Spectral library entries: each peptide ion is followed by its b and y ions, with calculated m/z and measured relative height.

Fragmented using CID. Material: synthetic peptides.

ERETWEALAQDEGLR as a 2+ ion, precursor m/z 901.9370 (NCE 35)
  286.15[300] [b2]
  288.20[100] [y2]
  345.22[2500] [y3]
  415.19[400] [b3]
  474.27[9399] [y4]
  516.24[200] [b4]
  589.29[800] [y5]
  702.32[500] [b5]
  717.35[700] [y6]
  788.39[2100] [y7]
  814.88[500] [b14(2+)]
  831.36[3101] [b6]
  837.42[10000] [y14(2+)]
  972.51[4199] [y9]
  1015.48[1100] [b8]
  1086.52[800] [b9]
  1101.55[1500] [y10]
  1214.58[800] [b10]
  1287.63[1000] [y11]
  1329.61[8901] [b11]
  1388.68[1000] [y12]
  1458.65[1500] [b12]
  1515.67[200] [b13]
  1517.72[900] [y13]
  1628.76[600] [b14]

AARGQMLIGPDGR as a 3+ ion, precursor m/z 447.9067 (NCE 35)
  222.61[800] [y4(2+)]
  232.14[2900] [y2]
  251.12[1300] [y5(2+)]
  299.18[100] [b3]
  307.67[2300] [y6(2+)]
  347.17[300] [y3]
  356.20[1899] [b4]
  364.70[4399] [b7(2+)]
  421.24[10000] [b8(2+)]
  429.73[800] [y8(2+)]
  484.26[100] [b5]
  501.24[7402] [y5]
  555.79[200] [b11(2+)]
  614.33[3899] [y6]
  615.30[1600] [b6]
  727.41[100] [y7]
  728.39[1801] [b7]
  841.47[600] [b8]
  898.49[200] [b9]

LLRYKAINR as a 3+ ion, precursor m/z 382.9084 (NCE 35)
  145.08[200] [y2(2+)]
  175.12[700] [y1]
  201.63[400] [y3(2+)]
  227.18[500] [b2]
  237.15[800] [y4(2+)]
  273.67[200] [b4(2+)]
  289.16[3701] [y2]
  301.19[400] [y5(2+)]
  337.72[3301] [b5(2+)]
  373.24[7100] [b6(2+)]
  383.28[200] [b3]
  402.25[5000] [y3]
  429.78[900] [b7(2+)]
  460.77[5801] [y7(2+)]
  473.28[7998] [y4]
  486.80[400] [b8(2+)]
  517.32[10000] [y8(2+)]
  546.34[700] [b4]
  674.43[2300] [b5]
  745.47[500] [b6]

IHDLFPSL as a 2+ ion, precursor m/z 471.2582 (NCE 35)
  219.13[500] [y2]
  251.15[200] [b2]
  316.19[7998] [y3]
  362.19[600] [b6(2+)]
  366.18[100] [b3]
  405.71[1600] [b7(2+)]
  463.26[7998] [y4]
  479.26[600] [b4]
  626.33[10000] [b5]
  723.38[600] [b6]
  810.41[1700] [b7]

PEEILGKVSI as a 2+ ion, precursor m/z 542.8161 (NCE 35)
  219.13[2700] [y2]
  227.10[3201] [b2]
  308.71[200] [y6(2+)]
  318.20[500] [y3]
  356.15[1400] [b3]
  384.22[700] [b7(2+)]
  429.77[600] [y8(2+)]
  433.75[2800] [b8(2+)]
  446.30[1100] [y4]
  469.23[1801] [b4]
  477.27[5601] [b9(2+)]
  494.29[300] [y9(2+)]
  503.32[10000] [y5]
  582.31[2500] [b5]
  616.40[6299] [y6]
  639.33[1000] [b6]
  729.49[3000] [y7]
  767.43[1300] [b7]
  858.53[1899] [y8]
  866.50[2600] [b8]
  953.53[1000] [b9]
  987.57[300] [y9]

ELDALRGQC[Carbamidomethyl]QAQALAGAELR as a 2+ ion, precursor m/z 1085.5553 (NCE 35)
  545.30[300] [y5]
  616.34[300] [y6]
  698.38[300] [b6]
  721.35[100] [b13(2+)]
  729.43[300] [y7]
  800.46[400] [y8]
  814.92[200] [y15(2+)]
  871.46[200] [y16(2+)]
  883.46[200] [b8]
  906.98[10000] [y17(2+)]
  928.52[200] [y9]
  964.49[700] [y18(2+)]
  999.56[400] [y10]
  1021.03[1801] [y19(2+)]
  1043.49[100] [b9]
  1127.62[200] [y11]
  1171.55[100] [b10]
  1242.59[200] [b11]
  1287.65[300] [y12]
  1370.65[200] [b12]
  1415.71[200] [y13]
  1441.69[200] [b13]
  1472.73[900] [y14]
  1554.77[200] [b14]
  1625.81[200] [b15]
  1882.91[600] [b18]
  1995.99[200] [b19]

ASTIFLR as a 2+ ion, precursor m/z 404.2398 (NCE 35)
  159.08[2222] [b2]
  175.12[1852] [y1]
  260.12[741] [b3]
  288.20[2593] [y2]
  325.21[4443] [y5(2+)]
  373.21[5186] [b4]
  435.27[10000] [y3]
  520.28[741] [b5]
  548.36[4075] [y4]
  633.36[741] [b6]
  649.40[7036] [y5]

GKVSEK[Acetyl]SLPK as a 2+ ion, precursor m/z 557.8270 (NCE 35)
  186.12[2000] [b2]
  244.17[3301] [y2]
  285.19[1899] [b3]
  357.25[600] [y3]
  372.22[400] [b4]
  444.28[1100] [y4]
  465.27[400] [y8(2+)]
  484.77[100] [b9(2+)]
  501.27[1400] [b5]
  529.32[600] [y9(2+)]
  614.39[2800] [y5]
  671.37[800] [b6]
  743.43[1500] [y6]
  758.40[600] [b7]
  830.46[10000] [y7]
  871.49[5601] [b8]
  929.53[8599] [y8]
  968.54[200] [b9]

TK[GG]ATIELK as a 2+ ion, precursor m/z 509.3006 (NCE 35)
  147.11[200] [y1]
  260.20[3301] [y2]
  344.19[2300] [b2]
  389.24[800] [y3]
  415.23[900] [b3]
  458.78[1300] [y7(2+)]
  502.32[600] [y4]
  516.28[100] [b4]
  603.37[1801] [y5]
  629.36[600] [b5]
  674.41[10000] [y6]
  758.40[3401] [b6]
  871.49[1100] [b7]
  916.55[100] [y7]